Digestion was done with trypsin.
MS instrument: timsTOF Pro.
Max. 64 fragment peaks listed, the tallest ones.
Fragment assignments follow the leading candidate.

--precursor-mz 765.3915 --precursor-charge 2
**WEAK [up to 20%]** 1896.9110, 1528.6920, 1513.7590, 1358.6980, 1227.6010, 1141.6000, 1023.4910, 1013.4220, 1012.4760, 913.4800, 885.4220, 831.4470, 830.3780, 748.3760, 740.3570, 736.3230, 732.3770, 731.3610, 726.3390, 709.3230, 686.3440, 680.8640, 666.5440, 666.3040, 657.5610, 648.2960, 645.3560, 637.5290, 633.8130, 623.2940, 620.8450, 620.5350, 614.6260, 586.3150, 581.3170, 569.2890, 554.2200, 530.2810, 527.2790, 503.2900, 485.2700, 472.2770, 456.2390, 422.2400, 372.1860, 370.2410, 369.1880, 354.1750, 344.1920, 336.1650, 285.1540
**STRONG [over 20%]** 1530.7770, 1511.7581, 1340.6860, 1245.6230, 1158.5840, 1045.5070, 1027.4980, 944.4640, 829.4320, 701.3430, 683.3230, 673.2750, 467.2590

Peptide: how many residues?
Residue count: 15.

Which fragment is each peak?
285.15: b3
344.19: a4
354.18: b4-H2O
372.19: b4
467.26: b5-H2O
485.27: b5
569.29: b6-NH3
586.32: b6
645.36: y6
683.32: b7-H2O
701.34: b7
732.38: y7
829.43: y8
885.42: b9
944.46: y9
1027.50: b11
1045.51: y10
1158.58: y11
1227.60: y12-H2O
1245.62: y12
1340.69: y13-H2O
1358.70: y13

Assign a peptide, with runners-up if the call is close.
GNLSLTDPSAANIEK (confidence 0.99)

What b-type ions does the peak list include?
b3, b4, b5, b6, b7, b9 and b11.

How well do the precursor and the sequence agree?
Since the calculated m/z is 765.3939, the error works out to -3.2 ppm.

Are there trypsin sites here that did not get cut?
Missed cleavages: none.